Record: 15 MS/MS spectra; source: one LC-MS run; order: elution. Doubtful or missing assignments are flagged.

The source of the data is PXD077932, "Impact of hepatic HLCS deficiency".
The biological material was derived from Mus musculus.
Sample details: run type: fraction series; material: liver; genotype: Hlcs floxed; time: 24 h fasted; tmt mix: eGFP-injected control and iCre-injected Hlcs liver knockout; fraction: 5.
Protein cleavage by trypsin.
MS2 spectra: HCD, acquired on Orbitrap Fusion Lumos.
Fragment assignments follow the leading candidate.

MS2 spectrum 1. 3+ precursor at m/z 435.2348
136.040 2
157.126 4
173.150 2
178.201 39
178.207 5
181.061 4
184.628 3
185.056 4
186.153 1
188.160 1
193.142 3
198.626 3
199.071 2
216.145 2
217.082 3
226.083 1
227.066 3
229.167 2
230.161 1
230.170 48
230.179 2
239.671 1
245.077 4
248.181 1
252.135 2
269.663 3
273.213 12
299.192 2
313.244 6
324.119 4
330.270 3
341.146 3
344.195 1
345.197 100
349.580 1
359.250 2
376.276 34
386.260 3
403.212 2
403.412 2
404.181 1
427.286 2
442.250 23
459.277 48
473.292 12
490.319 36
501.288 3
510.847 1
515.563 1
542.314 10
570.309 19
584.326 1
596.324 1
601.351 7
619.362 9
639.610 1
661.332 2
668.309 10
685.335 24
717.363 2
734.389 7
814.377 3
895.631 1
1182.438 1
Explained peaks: y1 +K(tmt) at 376.276 | y2 +N at 490.319 | y3 +E at 619.362 | y4 +D at 734.389 | b1 +(tmt)-D at 345.197 | b2 +P at 442.250 | b3 +Q at 570.309 | b4 +D at 685.335 | b5 +E at 814.377 | y1-NH3 at 359.250 | y2-NH3 at 473.292 | y3-H2O at 601.351 | y4-NH3 at 717.363 | b4-NH3 at 668.309 | a3 at 542.314 | internal-DE-CO at 217.082 | internal-DE-H2O at 227.066 | internal-DE at 245.077 | internal-PQD at 341.146 | intact tag at 230.170
Match: (tmt)-DPQDENK(tmt)
Match confidence: confident
Other possibilities: none
Mass error: +0.3 ppm
Backbone bonds with an ion: 6 of 6

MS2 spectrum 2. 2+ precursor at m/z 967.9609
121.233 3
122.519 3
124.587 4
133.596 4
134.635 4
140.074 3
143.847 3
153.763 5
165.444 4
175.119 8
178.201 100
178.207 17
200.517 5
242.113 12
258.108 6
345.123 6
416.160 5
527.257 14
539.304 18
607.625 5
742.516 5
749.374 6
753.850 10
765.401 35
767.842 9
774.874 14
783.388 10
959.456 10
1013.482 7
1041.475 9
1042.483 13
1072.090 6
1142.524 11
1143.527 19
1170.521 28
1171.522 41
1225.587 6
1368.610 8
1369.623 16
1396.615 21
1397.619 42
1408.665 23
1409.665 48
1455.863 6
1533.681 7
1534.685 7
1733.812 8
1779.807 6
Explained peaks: y1 +R at 175.119 | y4 +HVQ at 539.304 | y6 +PE at 765.401 | y12 at 1408.665 | b2 +(ac)-AQ at 242.113 | b4 +ER at 527.257 | b9 at 1041.475 | b10 +E at 1170.521 | b12 +PE at 1396.615 | b13 +H at 1533.681 | a9 at 1013.482 | a10 at 1142.524 | internal-PSC(cam) at 345.123 | internal-PSC(cam)A at 416.160 | b13 M+1 at 1534.685
Match: (ac)-AQERPSC(cam)AVEPEHVQR
Match confidence: fairly confident
Other possibilities: none
Mass error: +0.4 ppm
Backbone bonds with an ion: 7 of 15

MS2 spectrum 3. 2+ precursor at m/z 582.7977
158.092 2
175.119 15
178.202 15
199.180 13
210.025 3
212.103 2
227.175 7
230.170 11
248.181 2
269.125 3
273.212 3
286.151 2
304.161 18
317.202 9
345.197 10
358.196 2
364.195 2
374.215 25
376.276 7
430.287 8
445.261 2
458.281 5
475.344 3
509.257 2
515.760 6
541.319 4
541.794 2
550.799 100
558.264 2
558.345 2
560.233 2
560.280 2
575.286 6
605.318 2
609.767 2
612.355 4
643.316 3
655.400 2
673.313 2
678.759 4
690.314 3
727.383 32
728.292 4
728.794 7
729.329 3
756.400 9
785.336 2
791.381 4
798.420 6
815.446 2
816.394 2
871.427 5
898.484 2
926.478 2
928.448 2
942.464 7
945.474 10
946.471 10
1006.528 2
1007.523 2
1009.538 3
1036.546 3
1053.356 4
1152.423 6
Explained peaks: y1 +R at 175.119 | y3 +AQ at 374.215 | y5 +AD at 560.280 | b1 +(tmt)-D at 345.197 | b2 +L at 458.281 | b3 +M(ox) at 605.318 | b5 +AD at 791.381 | y1-NH3 at 158.092 | y2-NH3 at 286.151 | y6-CH4SO at 643.316 | y7-CH4SO at 756.400 | b3-CH4SO at 541.319 | b4-CH4SO at 612.355 | b5-CH4SO at 727.383 | b6-CH4SO at 798.420 | b7-CH4SO at 926.478 | a1 at 317.202 | a2 at 430.287 | p-CH4SO++ at 550.799 | intact tag at 230.170
Match: (tmt)-DLM(ox)ADAQR
Match confidence: confident
Other possibilities: none
Mass error: +0.1 ppm
Backbone bonds with an ion: 5 of 7

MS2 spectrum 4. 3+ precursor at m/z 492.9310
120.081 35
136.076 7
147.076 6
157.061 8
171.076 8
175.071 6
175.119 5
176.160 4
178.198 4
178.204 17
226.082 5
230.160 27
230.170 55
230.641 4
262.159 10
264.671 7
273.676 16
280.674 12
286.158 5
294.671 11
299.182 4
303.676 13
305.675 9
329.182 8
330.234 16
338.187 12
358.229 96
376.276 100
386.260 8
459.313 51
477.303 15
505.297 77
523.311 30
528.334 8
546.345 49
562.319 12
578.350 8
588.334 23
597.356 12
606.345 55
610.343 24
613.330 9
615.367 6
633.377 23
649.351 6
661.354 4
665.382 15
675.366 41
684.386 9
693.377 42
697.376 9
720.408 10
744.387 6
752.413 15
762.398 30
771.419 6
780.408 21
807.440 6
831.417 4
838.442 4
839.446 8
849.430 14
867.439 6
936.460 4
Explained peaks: y1 +K(tmt) at 376.276 | y2 +M(ox) at 523.311 | y2++ at 262.159 | y3 +S at 610.343 | y3++ at 305.675 | y4 +S at 697.376 | b1 +(tmt)-Q at 358.229 | b2 +F at 505.297 | b3 +T at 606.345 | b4 +S at 693.377 | b5 +S at 780.408 | b6 +S at 867.439 | y2-CH4SO at 459.313 | y2-CH4SO++ at 230.160 | y3-CH4SO at 546.345 | y3-CH4SO++ at 273.676 | y4-CH4SO at 633.377 | y5-CH4SO at 720.408 | y6-CH4SO at 807.440 | b3-H2O at 588.334 | b4-H2O at 675.366 | b5-H2O at 762.398 | b6-H2O at 849.430 | b7-H2O at 936.460 | a1 at 330.234 | a2 at 477.303 | a3 at 578.350 | a4 at 665.382 | a5 at 752.413 | a6 at 839.446 | internal-SS-CO at 147.076 | internal-SS-H2O at 157.061 | internal-SS at 175.071 | F immonium at 120.081 | intact tag at 230.170
Match: (tmt)-QFTSSSSM(ox)K(tmt)
Match confidence: confident
Other possibilities: none
Mass error: +1.1 ppm
Backbone bonds with an ion: 8 of 8

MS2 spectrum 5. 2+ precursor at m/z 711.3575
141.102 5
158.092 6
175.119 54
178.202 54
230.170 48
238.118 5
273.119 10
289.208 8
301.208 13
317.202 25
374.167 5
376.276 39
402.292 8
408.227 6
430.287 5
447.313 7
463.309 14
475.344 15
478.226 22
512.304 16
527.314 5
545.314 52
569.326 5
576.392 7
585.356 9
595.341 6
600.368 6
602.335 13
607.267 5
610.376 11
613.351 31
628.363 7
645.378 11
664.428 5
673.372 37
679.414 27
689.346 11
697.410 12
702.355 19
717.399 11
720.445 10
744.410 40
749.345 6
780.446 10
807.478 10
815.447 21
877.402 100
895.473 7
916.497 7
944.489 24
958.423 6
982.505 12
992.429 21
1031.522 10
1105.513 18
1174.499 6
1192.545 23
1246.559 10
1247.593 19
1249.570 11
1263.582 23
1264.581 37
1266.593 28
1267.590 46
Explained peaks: y1 +R at 175.119 | y4 +STD at 478.226 | y5 +E at 607.267 | y7 +AA at 749.345 | y9 +GA at 877.402 | y10 +D at 992.429 | y11 +L at 1105.513 | b1 +(tmt)-S at 317.202 | b2 +L at 430.287 | b3 +D at 545.314 | b4 +G at 602.335 | b5 +A at 673.372 | b6 +A at 744.410 | b7 +A at 815.447 | b8 +E at 944.489 | b9 +S at 1031.522 | b11 +TD at 1247.593 | y1-NH3 at 158.092 | y2-NH3 at 273.119 | y3-NH3 at 374.167 | a1 at 289.208 | a2 at 402.292 | a5 at 645.378 | a8 at 916.497 | p-H2O++ at 702.355 | intact tag at 230.170
Match: (tmt)-SLDGAAAESTDR
Match confidence: confident
Other possibilities: none
Mass error: +0.5 ppm
Backbone bonds with an ion: 10 of 11

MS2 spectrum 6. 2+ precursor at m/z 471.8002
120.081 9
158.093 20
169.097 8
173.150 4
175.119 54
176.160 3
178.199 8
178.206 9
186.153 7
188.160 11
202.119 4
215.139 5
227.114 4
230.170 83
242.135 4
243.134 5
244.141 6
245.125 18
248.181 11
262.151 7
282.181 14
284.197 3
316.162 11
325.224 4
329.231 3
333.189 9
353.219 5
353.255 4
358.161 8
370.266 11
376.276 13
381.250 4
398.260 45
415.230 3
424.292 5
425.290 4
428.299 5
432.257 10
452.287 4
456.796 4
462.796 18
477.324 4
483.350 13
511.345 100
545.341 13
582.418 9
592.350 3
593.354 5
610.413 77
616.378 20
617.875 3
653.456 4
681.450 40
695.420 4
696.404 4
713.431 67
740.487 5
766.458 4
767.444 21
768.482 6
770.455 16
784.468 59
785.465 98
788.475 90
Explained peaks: y1 +R at 175.119 | y2 +S at 262.151 | y3 +A at 333.189 | y4 +V at 432.257 | y5 +L at 545.341 | y6 +A at 616.378 | b2 +(tmt)-PA at 398.260 | b3 +L at 511.345 | b4 +V at 610.413 | b5 +A at 681.450 | b6 +S at 768.482 | y1-NH3 at 158.093 | y2-H2O at 244.141 | y2-NH3 at 245.125 | y3-NH3 at 316.162 | y4-NH3 at 415.230 | a2 at 370.266 | a3 at 483.350 | a4 at 582.418 | a5 at 653.456 | a6 at 740.487 | p-H2O++ at 462.796 | internal-ALV at 284.197 | intact tag at 230.170
Match: (tmt)-PALVASR
Match confidence: fairly confident
Other possibilities: none
Mass error: -0.3 ppm
Backbone bonds with an ion: 6 of 6

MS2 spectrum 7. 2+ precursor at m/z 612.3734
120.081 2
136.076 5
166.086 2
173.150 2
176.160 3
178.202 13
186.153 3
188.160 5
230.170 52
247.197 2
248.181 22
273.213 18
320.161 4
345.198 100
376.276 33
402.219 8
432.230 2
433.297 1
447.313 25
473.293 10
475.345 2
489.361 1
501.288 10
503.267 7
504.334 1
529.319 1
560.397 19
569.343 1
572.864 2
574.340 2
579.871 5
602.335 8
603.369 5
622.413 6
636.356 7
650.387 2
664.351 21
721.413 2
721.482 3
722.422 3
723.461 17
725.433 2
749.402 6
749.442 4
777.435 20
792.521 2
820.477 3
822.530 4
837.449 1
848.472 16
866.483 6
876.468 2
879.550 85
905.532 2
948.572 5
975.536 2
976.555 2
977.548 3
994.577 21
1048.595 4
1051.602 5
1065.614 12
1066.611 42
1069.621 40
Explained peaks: y1 +K(tmt) at 376.276 | y2 +V at 475.345 | y3 +F at 622.413 | y4 +V at 721.482 | y5 +A at 792.521 | y6 +S at 879.550 | b1 +(tmt)-D at 345.198 | b2 +S at 432.230 | b3 +A at 503.267 | b4 +V at 602.335 | b5 +F at 749.402 | b6 +V at 848.472 | a4 at 574.340 | a5 at 721.413 | a6 at 820.477 | p-H2O++ at 603.369 | F immonium at 120.081 | intact tag at 230.170
Match: (tmt)-DSAVFVK(tmt)
Match confidence: confident
Other possibilities: none
Mass error: -0.4 ppm
Backbone bonds with an ion: 6 of 6

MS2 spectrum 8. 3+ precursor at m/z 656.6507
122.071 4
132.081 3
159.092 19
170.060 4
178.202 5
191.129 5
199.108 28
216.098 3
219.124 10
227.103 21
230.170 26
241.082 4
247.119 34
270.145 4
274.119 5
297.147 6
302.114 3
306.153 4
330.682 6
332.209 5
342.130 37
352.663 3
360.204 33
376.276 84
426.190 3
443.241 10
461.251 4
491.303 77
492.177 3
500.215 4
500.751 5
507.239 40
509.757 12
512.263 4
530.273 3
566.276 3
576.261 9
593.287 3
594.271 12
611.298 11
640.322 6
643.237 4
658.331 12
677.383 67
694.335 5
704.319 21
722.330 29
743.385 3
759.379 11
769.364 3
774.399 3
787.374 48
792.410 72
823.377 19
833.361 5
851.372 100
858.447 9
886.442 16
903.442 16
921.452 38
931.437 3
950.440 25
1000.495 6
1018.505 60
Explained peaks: y6 at 722.330 | y7 +E at 851.372 | y7++ at 426.190 | y8 +V at 950.440 | b7 at 1018.505 | y6-CH4SO at 658.331 | y6-H2O at 704.319 | y6-H2O++ at 352.663 | y7-CH4SO at 787.374 | y7-H2O at 833.361 | y8-CH4SO at 886.442 | b7-H2O at 1000.495 | intact tag at 230.170
Match: (tmt)-LENTMEAVENSM(ox)AQR
Match confidence: tentative
Other possibilities: none

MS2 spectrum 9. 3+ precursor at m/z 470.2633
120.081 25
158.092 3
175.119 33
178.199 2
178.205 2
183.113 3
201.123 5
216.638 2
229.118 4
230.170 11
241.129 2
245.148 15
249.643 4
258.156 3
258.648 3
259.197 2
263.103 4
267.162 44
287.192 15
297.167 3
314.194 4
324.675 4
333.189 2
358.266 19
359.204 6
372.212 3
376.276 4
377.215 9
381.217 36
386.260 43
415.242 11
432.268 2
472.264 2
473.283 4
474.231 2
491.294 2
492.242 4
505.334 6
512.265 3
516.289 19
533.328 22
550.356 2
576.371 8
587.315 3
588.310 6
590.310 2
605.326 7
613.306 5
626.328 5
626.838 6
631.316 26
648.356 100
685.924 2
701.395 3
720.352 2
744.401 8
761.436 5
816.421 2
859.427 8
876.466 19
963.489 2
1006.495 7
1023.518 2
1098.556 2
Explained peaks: y1 +R at 175.119 | y3 +TR at 432.268 | y3++ at 216.638 | y4++ +T at 267.162 | y5++ +D at 324.675 | y6++ +L at 381.217 | y8 +FD at 1023.518 | y8++ at 512.265 | b1 +(tmt)-G at 287.192 | b2 +V at 386.260 | b3 +F at 533.328 | b4 +D at 648.356 | b5 +L at 761.436 | b6 +D at 876.466 | y1-NH3 at 158.092 | y2-NH3 at 314.194 | y3-NH3 at 415.242 | y4-NH3 at 516.289 | y4-H2O++ at 258.156 | y4-NH3++ at 258.648 | y5-NH3 at 631.316 | y6-NH3 at 744.401 | y6-H2O++ at 372.212 | y7-NH3 at 859.427 | y8-NH3 at 1006.495 | a1 at 259.197 | a2 at 358.266 | a3 at 505.334 | internal-DL-CO at 201.123 | internal-DL at 229.118 | internal-FD at 263.103 | internal-TTR at 359.204 | internal-DTTR at 474.231 | F immonium at 120.081 | intact tag at 230.170
Match: (tmt)-GVFDLDTTRR
Match confidence: confident
Other possibilities: none
Mass error: +0.5 ppm
Backbone bonds with an ion: 8 of 9

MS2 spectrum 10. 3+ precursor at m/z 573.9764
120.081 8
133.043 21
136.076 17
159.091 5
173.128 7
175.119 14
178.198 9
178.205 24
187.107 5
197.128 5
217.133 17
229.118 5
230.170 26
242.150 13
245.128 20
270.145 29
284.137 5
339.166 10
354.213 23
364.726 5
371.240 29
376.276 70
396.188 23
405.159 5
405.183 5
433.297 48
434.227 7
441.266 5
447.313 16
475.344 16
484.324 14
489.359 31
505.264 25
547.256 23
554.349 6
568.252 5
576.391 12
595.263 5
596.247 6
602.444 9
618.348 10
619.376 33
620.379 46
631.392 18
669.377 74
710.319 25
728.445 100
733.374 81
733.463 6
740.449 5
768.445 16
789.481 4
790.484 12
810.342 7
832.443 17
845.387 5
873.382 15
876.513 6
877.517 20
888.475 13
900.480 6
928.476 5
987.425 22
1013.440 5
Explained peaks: y1 +R at 175.119 | y3 +PV at 371.240 | y4 +I at 484.324 | y5 +F at 631.392 | y6 +P at 728.445 | y6++ at 364.726 | y7 +C(cam) at 888.475 | b2 +(tmt)-M(ox)G at 434.227 | b3 +A at 505.264 | b4 +L at 618.348 | b5 +D at 733.374 | b6 +V at 832.443 | y3-NH3 at 354.213 | b3-CH4SO at 441.266 | b4-CH4SO at 554.349 | b5-CH4SO at 669.377 | b6-CH4SO at 768.445 | b7-CH4SO at 928.476 | internal-GAL at 242.150 | internal-C(cam)PF at 405.159 | F immonium at 120.081 | C(cam) immonium at 133.043 | intact tag at 230.170
Match: (tmt)-M(ox)GALDVC(cam)PFIPVR
Match confidence: confident
Other possibilities: none
Mass error: +1.3 ppm
Backbone bonds with an ion: 10 of 12

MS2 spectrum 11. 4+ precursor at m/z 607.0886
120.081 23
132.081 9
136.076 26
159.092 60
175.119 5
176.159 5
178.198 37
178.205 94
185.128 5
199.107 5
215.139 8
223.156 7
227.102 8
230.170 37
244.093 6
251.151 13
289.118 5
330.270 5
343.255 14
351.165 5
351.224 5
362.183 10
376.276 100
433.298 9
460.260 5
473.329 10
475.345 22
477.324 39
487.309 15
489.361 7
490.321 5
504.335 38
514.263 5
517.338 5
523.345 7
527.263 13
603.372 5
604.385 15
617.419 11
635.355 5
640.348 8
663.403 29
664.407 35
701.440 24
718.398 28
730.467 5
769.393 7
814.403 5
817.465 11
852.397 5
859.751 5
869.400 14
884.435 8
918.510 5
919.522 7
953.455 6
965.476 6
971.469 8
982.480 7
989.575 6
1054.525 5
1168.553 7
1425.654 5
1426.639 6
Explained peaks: y1 +K(tmt) at 376.276 | y2 +V at 475.345 | y3 +E at 604.385 | y4 +P at 701.440 | y4++ at 351.224 | b1 +(tmt)-L at 343.255 | b3 +PY at 603.372 | b4 +D at 718.398 | b5 +V at 817.465 | b6 +T at 918.510 | Y immonium at 136.076 | intact tag at 230.170
Match: (tmt)-LPYDVTTEQALTYPEVK(tmt)
Match confidence: confident
Other possibilities: none
Mass error: +2.4 ppm
Backbone bonds with an ion: 9 of 16

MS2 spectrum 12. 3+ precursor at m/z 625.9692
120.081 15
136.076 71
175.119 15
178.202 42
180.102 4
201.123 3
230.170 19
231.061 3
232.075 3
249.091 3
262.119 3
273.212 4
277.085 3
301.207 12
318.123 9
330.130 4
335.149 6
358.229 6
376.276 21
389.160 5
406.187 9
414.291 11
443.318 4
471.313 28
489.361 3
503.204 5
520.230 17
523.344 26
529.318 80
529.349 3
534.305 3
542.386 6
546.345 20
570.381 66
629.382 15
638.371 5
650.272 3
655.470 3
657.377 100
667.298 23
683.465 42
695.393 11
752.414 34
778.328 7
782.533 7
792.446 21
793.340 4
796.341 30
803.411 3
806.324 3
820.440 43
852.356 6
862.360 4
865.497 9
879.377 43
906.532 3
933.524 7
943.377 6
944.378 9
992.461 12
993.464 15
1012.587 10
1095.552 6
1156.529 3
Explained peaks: y1 +R at 175.119 | y2 +C(cam) at 335.149 | y3 +A at 406.187 | y4 +N at 520.230 | y5 +F at 667.298 | y6 +E at 796.341 | y7 +M(ox) at 943.377 | b1 +(tmt)-A at 301.207 | b2 +L at 414.291 | b3 +D at 529.318 | b4 +Q at 657.377 | b5 +Y at 820.440 | b6 +L at 933.524 | y2-NH3 at 318.123 | y3-NH3 at 389.160 | y4-NH3 at 503.204 | y5-NH3 at 650.272 | y6-H2O at 778.328 | y7-CH4SO at 879.377 | y8-CH4SO at 992.461 | b5-NH3 at 803.411 | a1 at 273.212 | a4 at 629.382 | a5 at 792.446 | internal-AC(cam) at 232.075 | internal-M(ox)E-CO at 249.091 | internal-FN at 262.119 | internal-M(ox)E at 277.085 | F immonium at 120.081 | Y immonium at 136.076 | intact tag at 230.170 | y8-CH4SO M+1 at 993.464
Match: (tmt)-ALDQYLM(ox)EFNAC(cam)R
Match confidence: confident
Other possibilities: none
Mass error: -0.0 ppm
Backbone bonds with an ion: 12 of 12

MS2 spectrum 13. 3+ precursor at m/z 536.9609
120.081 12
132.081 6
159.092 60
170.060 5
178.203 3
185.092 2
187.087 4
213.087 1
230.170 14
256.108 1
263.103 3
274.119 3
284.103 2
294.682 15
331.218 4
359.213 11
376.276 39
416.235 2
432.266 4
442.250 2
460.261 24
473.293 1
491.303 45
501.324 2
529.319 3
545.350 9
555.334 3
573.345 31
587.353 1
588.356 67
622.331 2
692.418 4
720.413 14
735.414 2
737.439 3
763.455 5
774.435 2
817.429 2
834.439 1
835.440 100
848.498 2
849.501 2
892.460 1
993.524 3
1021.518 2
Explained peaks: y1 +K(tmt) at 376.276 | y2 +D at 491.303 | y3 +P at 588.356 | y3++ at 294.682 | y4 +W at 774.435 | b1 +(tmt)-E at 359.213 | b2 +T at 460.261 | b3 +L at 573.345 | b4 +F at 720.413 | b5 +D at 835.440 | b6 +W at 1021.518 | y2-H2O at 473.293 | b2-H2O at 442.250 | b3-H2O at 555.334 | b5-H2O at 817.429 | a1 at 331.218 | a2 at 432.266 | a3 at 545.350 | a4 at 692.418 | a6 at 993.524 | internal-PD-CO at 185.092 | internal-PD at 213.087 | internal-FD at 263.103 | F immonium at 120.081 | W immonium at 159.092 | intact tag at 230.170
Match: (tmt)-ETLFDWPDK(tmt)
Match confidence: confident
Other possibilities: none
Mass error: +0.5 ppm
Backbone bonds with an ion: 8 of 8

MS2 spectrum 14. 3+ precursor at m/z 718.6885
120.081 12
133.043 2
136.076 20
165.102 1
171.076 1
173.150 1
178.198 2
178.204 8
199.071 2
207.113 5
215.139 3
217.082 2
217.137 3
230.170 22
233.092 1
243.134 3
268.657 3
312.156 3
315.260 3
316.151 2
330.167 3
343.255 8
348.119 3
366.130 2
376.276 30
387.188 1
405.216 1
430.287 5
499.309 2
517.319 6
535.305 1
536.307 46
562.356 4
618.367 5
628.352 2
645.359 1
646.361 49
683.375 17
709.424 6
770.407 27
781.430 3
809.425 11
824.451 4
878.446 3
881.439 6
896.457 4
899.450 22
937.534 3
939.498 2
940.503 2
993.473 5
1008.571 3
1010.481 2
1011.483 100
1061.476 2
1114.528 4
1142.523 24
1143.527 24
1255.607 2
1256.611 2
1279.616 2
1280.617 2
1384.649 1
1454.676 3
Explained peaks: y1 +K(tmt) at 376.276 | y2 +C(cam) at 536.307 | y2++ at 268.657 | y3 +F at 683.375 | y4 +S at 770.407 | y5 +E at 899.450 | b1 +(tmt)-I at 343.255 | b2 +S at 430.287 | b3 +S at 517.319 | b4 +E at 646.361 | b5 +Y at 809.425 | b6 +S at 896.457 | b7 +D at 1011.483 | b8 +M at 1142.523 | b9 +I at 1255.607 | b10 +E at 1384.649 | y5-H2O at 881.439 | b3-H2O at 499.309 | b4-H2O at 628.352 | b6-H2O at 878.446 | b7-H2O at 993.473 | a1 at 315.260 | a4 at 618.367 | a5 at 781.430 | a8 at 1114.528 | internal-SE-H2O at 199.071 | internal-IE-CO at 215.139 | internal-SE at 217.082 | internal-IE at 243.134 | internal-IES-H2O at 312.156 | internal-IES at 330.167 | internal-YSD-H2O at 348.119 | internal-YSD at 366.130 | F immonium at 120.081 | C(cam) immonium at 133.043 | Y immonium at 136.076 | intact tag at 230.170 | b8 M+1 at 1143.527 | b9 M+1 at 1256.611
Match: (tmt)-ISSEYSDMIESFC(cam)K(tmt)
Match confidence: confident
Other possibilities: none
Mass error: +0.5 ppm
Backbone bonds with an ion: 13 of 13

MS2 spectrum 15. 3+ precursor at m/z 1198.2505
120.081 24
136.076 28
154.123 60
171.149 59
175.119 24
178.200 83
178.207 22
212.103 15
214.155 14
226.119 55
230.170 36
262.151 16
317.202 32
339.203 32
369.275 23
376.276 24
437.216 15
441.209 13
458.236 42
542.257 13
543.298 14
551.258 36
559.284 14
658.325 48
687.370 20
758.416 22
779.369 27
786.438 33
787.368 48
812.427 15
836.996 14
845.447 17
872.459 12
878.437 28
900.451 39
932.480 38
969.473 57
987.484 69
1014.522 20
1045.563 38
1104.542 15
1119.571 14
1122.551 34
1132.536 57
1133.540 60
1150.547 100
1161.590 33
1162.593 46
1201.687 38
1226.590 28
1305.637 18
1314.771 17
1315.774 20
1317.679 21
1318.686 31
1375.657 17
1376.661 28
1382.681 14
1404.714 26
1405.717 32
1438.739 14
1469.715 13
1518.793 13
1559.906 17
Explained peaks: y1 +R at 175.119 | y4 +PGE at 458.236 | y5 +T at 559.284 | b1 +(tmt)-S at 317.202 | b3 +PE at 543.298 | b4 +D at 658.325 | b5 +E at 787.368 | b6 +L at 900.451 | b7 +S at 987.484 | b8 +Y at 1150.547 | b10 +PQ at 1375.657 | y4-NH3 at 441.209 | y5-NH3 at 542.257 | y8-CH4SO at 812.427 | y10-CH4SO at 1014.522 | y11-CH4SO at 1161.590 | y13-CH4SO at 1317.679 | y14-CH4SO at 1404.714 | b7-H2O at 969.473 | b8-H2O at 1132.536 | a6 at 872.459 | a8 at 1122.551 | internal-PQL at 339.203 | F immonium at 120.081 | Y immonium at 136.076 | intact tag at 230.170 | b8-H2O M+1 at 1133.540 | y11-CH4SO M+1 at 1162.593 | y13-CH4SO M+1 at 1318.686 | y14-CH4SO M+1 at 1405.717
Match: (tmt)-SPEDELSYPQLFTAGM(ox)LSGVFTTGIM(ox)TPGER
Match confidence: fairly confident
Other possibilities: none
Mass error: -0.5 ppm
Backbone bonds with an ion: 11 of 30